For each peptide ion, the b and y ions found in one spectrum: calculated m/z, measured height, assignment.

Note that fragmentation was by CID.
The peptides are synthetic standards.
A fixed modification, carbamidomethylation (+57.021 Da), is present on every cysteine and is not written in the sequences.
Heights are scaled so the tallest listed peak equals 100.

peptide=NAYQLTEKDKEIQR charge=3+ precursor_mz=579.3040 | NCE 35
mz: 186.087, h: 2, annotation: b2
mz: 337.203, h: 3, annotation: y5²⁺
mz: 349.151, h: 5, annotation: b3
mz: 416.262, h: 4, annotation: y3
mz: 458.764, h: 8, annotation: y7²⁺
mz: 523.285, h: 2, annotation: y8²⁺
mz: 545.304, h: 15, annotation: y4
mz: 630.351, h: 20, annotation: y10²⁺
mz: 660.825, h: 2, annotation: b11²⁺
mz: 673.399, h: 3, annotation: y5
mz: 694.381, h: 16, annotation: y11²⁺
mz: 775.912, h: 100, annotation: y12²⁺
mz: 788.426, h: 2, annotation: y6
mz: 811.431, h: 8, annotation: y13²⁺
mz: 1063.505, h: 2, annotation: b9

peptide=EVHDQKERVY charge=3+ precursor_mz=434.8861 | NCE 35
mz: 182.081, h: 2, annotation: y1
mz: 411.727, h: 100, annotation: y6²⁺
mz: 469.241, h: 4, annotation: y7²⁺
mz: 481.204, h: 11, annotation: b4
mz: 537.770, h: 10, annotation: y8²⁺
mz: 561.289, h: 2, annotation: b9²⁺
mz: 566.293, h: 2, annotation: y4

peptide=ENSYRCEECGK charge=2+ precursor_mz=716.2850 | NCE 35
mz: 364.165, h: 64, annotation: y3
mz: 469.695, h: 14, annotation: y7²⁺
mz: 493.208, h: 50, annotation: y4
mz: 494.188, h: 21, annotation: b4
mz: 551.226, h: 21, annotation: y8²⁺
mz: 594.742, h: 36, annotation: y9²⁺
mz: 622.250, h: 21, annotation: y5
mz: 650.289, h: 14, annotation: b5
mz: 651.764, h: 100, annotation: y10²⁺
mz: 782.281, h: 36, annotation: y6
mz: 810.320, h: 14, annotation: b6
mz: 938.382, h: 14, annotation: y7
mz: 939.362, h: 50, annotation: b7
mz: 1068.405, h: 71, annotation: b8
mz: 1188.477, h: 7, annotation: y9
mz: 1228.436, h: 36, annotation: b9
mz: 1285.457, h: 43, annotation: b10

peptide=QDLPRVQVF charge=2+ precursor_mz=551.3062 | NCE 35
mz: 166.086, h: 15, annotation: y1
mz: 244.093, h: 5, annotation: b2
mz: 265.155, h: 8, annotation: y2
mz: 324.695, h: 2, annotation: y5²⁺
mz: 357.177, h: 14, annotation: b3
mz: 373.221, h: 3, annotation: y6²⁺
mz: 393.213, h: 5, annotation: y3
mz: 419.233, h: 5, annotation: b7²⁺
mz: 429.763, h: 3, annotation: y7²⁺
mz: 454.230, h: 15, annotation: b4
mz: 468.767, h: 100, annotation: b8²⁺
mz: 487.277, h: 2, annotation: y8²⁺
mz: 492.282, h: 3, annotation: y4
mz: 648.383, h: 3, annotation: y5
mz: 709.399, h: 3, annotation: b6
mz: 745.436, h: 25, annotation: y6
mz: 837.458, h: 10, annotation: b7
mz: 858.520, h: 5, annotation: y7
mz: 936.526, h: 14, annotation: b8

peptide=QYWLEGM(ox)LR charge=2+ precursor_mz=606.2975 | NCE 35
mz: 175.119, h: 3, annotation: y1
mz: 246.634, h: 3, annotation: y4²⁺
mz: 288.203, h: 10, annotation: y2
mz: 292.129, h: 11, annotation: b2
mz: 367.697, h: 2, annotation: y6²⁺
mz: 435.238, h: 4, annotation: y3
mz: 460.737, h: 57, annotation: y7²⁺
mz: 478.208, h: 16, annotation: b3
mz: 492.260, h: 100, annotation: y4
mz: 542.268, h: 34, annotation: y8²⁺
mz: 591.293, h: 16, annotation: b4
mz: 621.302, h: 64, annotation: y5
mz: 720.335, h: 10, annotation: b5
mz: 734.387, h: 44, annotation: y6
mz: 777.357, h: 1, annotation: b6
mz: 920.466, h: 39, annotation: y7
mz: 924.392, h: 2, annotation: b7
mz: 1037.476, h: 5, annotation: b8